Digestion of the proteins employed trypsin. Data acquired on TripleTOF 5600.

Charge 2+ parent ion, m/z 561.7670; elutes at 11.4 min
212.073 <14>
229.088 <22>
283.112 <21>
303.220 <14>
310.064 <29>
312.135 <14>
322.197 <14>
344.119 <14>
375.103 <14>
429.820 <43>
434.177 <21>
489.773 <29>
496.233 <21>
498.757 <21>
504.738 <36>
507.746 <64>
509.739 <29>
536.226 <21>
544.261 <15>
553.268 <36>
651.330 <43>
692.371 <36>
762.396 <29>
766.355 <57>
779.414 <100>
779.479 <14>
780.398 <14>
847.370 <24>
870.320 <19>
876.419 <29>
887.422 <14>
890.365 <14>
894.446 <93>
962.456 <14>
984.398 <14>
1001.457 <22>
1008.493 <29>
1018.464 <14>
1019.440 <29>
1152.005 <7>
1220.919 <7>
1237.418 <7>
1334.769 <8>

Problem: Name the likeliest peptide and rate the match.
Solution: NNDSNQFRK
Estimated confidence: very high
Other candidates: n/a

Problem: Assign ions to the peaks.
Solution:
y2+: 303.22
b3+: 344.12
y8-NH3++: 496.23
y8++: 504.74
y5+: 692.37
y6-NH3+: 762.40
y6+: 779.41
y7-H2O+: 876.42
y7+: 894.45
y8+: 1008.49

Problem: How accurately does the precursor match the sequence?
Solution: That is an error of -1.7 ppm, since the calculated m/z is 561.7680.